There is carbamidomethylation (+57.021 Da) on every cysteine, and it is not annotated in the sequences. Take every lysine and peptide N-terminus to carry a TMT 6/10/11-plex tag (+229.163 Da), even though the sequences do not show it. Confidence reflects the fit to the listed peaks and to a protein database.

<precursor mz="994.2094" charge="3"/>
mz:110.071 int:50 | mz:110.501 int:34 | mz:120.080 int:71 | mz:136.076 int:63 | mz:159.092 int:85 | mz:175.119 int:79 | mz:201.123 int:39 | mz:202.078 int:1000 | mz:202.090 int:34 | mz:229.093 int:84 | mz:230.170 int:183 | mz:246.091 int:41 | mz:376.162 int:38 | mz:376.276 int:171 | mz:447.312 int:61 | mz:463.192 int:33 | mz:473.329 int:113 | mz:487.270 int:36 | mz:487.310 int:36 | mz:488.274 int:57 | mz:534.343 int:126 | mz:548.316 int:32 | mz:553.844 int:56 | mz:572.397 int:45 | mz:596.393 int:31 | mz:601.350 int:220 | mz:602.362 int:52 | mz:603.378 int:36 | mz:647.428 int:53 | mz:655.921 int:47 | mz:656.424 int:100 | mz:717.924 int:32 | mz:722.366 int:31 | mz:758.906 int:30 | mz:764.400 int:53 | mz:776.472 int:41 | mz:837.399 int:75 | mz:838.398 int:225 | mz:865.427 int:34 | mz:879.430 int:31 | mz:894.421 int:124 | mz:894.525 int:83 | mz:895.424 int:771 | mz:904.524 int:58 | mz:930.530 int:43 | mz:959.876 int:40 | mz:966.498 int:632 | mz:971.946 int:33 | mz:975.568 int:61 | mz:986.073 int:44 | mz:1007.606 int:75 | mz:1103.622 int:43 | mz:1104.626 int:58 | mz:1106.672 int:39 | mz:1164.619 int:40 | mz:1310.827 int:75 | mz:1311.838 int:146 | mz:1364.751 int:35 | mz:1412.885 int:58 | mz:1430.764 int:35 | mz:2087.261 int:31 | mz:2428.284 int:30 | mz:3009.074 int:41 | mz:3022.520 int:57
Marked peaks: 601.350 is b4 | 230.170 is whole tag | 376.276 is y1 | 534.343 is y3 | 159.092 is imm. W | 894.525 is b7 | 1007.606 is b8 | 447.312 is y2 | 975.568 is y7 | 904.524 is y6 | 1104.626 is y8 13C | 647.428 is y4 | 1103.622 is y8 | 776.472 is y5 | 1106.672 is b9 | 487.310 is b3 | 1364.751 is b11 | 1430.764 is y12
Top hit: SGLNPPVLVEEWGGNVQAQEISAK (99%)
Mods: only the fixed ones; Chemical formula: C127[13C]8H216N32[15N]2O41; Error: -0.3 ppm; Bonds covered: 15 of 23; Source protein: Translation initiation factor IF-2 (infB, A0A411DR33); Position in protein: 612-635; Neutral mass: 2979.606 Da; Termini: one end was not made by the enzyme; Residues the ladder does not order: S1-L3, P5-V7, G13-V16

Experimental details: This sample is of Chryseobacterium sp. P567 origin. A doxycycline-degrading bacterium, Chryseobacterium sp. WX1, was studied to understand the molecular basis of doxycycline degradation. Cells were grown in triplicate in degradation medium with or without doxycycline (50 mg/L) for 24 h, and proteomes were compared by TMT-labelled quantitative proteomics, with the pooled TMT sample fractionated into 14 runs. Sample conditions: strain: WX1; material: cells; time: 24 h; medium: doxycycline degradation medium. For digestion, trypsin was used. Fragment spectra were generated by HCD and measured on Orbitrap Exploris 480.